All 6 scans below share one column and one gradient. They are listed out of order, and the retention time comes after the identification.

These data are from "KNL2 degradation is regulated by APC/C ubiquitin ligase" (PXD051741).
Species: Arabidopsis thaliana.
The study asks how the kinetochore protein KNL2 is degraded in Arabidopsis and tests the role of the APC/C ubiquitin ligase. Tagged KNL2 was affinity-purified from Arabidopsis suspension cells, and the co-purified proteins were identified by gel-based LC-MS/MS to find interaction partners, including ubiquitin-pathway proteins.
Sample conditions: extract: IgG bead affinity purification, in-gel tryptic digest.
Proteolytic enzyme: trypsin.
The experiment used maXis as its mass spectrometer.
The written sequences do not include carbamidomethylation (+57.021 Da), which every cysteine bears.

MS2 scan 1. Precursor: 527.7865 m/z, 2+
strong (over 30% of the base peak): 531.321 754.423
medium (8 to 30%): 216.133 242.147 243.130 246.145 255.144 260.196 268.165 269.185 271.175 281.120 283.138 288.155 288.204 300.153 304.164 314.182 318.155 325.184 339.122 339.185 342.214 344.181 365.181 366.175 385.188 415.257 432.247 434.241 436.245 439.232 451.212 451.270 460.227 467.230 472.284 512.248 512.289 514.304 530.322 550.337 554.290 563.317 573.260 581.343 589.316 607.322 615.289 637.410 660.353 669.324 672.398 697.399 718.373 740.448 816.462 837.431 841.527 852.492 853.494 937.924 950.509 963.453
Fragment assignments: 271.175 y2-17, 283.138 b3-18, 288.204 y2, 304.164 internal VGF, 434.241 y3-17, 451.270 y3, 467.230 internal GFVY, 550.337 y4, 697.399 y5, 754.423 y6, 853.494 y7
Suggested sequence: NSVGFVYLR
Posterior probability: 99%
RT (min): 41.0

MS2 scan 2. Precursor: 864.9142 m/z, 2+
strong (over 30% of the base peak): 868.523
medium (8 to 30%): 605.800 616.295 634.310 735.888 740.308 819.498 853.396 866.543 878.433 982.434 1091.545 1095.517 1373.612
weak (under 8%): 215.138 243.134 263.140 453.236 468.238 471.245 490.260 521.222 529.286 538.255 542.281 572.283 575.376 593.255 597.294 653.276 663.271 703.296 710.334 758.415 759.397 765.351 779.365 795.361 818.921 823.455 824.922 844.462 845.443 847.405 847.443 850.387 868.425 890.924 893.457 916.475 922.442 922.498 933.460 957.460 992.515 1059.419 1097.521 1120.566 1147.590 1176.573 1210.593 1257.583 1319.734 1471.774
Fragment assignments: 215.138 a2, 243.134 b2, 453.236 b4-18, 471.245 b4, 521.222 y4-17, 538.255 y4, 616.295 b5-18, 634.310 b5, 653.276 y5, 740.308 y6, 853.396 y7, 982.434 y8, 1095.517 y9, 1373.612 y11
Suggested sequence: ELIDYLEISDEDFK
Posterior probability: 99%
RT (min): 63.5

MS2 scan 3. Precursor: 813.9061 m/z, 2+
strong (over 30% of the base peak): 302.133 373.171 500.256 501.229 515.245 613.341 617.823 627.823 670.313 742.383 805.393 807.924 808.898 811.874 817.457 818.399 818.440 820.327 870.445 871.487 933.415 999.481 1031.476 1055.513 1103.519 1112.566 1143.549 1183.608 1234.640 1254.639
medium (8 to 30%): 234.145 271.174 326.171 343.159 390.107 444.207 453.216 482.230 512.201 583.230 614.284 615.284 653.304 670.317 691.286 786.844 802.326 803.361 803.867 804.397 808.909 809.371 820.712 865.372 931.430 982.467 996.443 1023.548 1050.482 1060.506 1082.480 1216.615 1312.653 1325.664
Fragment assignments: 302.133 b3, 373.171 b4, 444.207 b5, 500.256 y4, 515.245 b6, 613.341 y5, 627.823 y11^2, 742.383 y6, 805.393 precursor-17^2, 870.445 y7, 999.481 y8, 1112.566 y9, 1183.608 y10, 1254.639 y11, 1325.664 y12
Suggested sequence: SDVAAALEQELHTSR
Posterior probability: 99%
RT (min): 43.8

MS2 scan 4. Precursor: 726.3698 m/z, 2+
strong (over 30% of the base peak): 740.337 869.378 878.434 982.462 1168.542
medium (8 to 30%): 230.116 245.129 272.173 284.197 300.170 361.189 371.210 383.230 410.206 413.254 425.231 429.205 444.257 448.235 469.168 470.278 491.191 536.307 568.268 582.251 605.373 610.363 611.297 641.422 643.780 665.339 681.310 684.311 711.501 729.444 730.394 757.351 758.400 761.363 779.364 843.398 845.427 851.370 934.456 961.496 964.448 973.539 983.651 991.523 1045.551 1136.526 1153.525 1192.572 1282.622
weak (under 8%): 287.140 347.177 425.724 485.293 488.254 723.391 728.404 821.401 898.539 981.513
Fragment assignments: 284.197 b3, 413.254 internal LWL, 448.235 y3, 470.278 b4, 611.297 y4, 740.337 y5, 851.370 y6-18, 869.378 y6, 964.448 y7-18, 982.462 y7, 1168.542 y8
Suggested sequence: AVLWLEEYLCR
Posterior probability: 99%
RT (min): 64.5

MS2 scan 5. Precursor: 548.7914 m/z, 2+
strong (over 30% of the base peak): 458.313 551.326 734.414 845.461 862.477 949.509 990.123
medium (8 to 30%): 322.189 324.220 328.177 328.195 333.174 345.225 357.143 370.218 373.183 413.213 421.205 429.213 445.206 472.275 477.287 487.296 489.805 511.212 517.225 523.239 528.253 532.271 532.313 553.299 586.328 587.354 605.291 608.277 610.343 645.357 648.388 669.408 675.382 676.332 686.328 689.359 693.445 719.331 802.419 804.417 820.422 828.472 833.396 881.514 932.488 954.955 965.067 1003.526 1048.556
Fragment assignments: 328.195 y3-17, 345.225 y3, 458.313 y4, 587.354 y5, 734.414 y6, 845.461 y7-17, 862.477 y7, 932.488 y8-17, 949.509 y8
Suggested sequence: FSQFELIGR
Posterior probability: 99%
RT (min): 45.2

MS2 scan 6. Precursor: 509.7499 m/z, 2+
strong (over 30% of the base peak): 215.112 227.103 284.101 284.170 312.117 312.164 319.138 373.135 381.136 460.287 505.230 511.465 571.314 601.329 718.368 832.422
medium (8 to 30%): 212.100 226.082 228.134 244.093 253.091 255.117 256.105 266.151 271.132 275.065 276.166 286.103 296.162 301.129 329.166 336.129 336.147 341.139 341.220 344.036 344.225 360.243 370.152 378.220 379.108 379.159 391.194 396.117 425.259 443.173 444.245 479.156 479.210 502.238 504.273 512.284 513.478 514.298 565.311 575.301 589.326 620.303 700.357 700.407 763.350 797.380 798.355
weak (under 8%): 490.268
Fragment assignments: 276.166 y2, 284.101 b2-17, 301.129 b2, 373.135 internal NEE, 460.287 y4, 571.314 y5-18, 589.326 y5, 700.357 y6-18, 718.368 y6, 832.422 y7
Suggested sequence: WNEEAITR
Posterior probability: 99%
RT (min): 26.8